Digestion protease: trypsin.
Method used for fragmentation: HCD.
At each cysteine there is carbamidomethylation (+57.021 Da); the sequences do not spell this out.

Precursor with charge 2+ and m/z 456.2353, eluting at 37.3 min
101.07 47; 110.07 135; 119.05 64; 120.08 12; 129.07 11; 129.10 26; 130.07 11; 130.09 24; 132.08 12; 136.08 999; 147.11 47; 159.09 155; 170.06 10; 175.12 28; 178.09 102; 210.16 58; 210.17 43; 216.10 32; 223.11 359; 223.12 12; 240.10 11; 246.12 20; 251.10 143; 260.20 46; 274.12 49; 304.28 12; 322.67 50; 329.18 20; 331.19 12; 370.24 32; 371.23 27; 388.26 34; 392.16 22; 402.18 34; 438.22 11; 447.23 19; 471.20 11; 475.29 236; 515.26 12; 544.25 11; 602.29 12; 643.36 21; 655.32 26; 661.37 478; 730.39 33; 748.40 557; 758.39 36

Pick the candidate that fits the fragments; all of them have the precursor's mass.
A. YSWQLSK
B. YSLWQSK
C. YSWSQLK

Answer: C (YSWSQLK). The number of matched b and y ions is 6 for A, 5 for B and 8 for C.

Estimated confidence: very strong
Peak assignments: 136.08: imm(Y), 748.40: y(6), 661.37: y(5), 223.11: a(2), 475.29: y(4), 159.09: imm(W), 251.10: b(2), 322.67: y(5)-NH3++, 274.12: int. SW, 101.07: imm(Q), 147.11: y(1), 260.20: y(2), 402.18: int. WSQ, 388.26: y(3), 730.39: y(6)-H2O, 216.10: int. SQ, 370.24: y(3)-H2O, 371.23: y(3)-NH3, 129.10: y(1)-H2O, 130.09: y(1)-NH3, 643.36: y(5)-H2O, 329.18: int. SQL, 246.12: int. SW-CO, 447.23: prec-H2O++, 331.19: y(5)++, 515.26: int. WSQL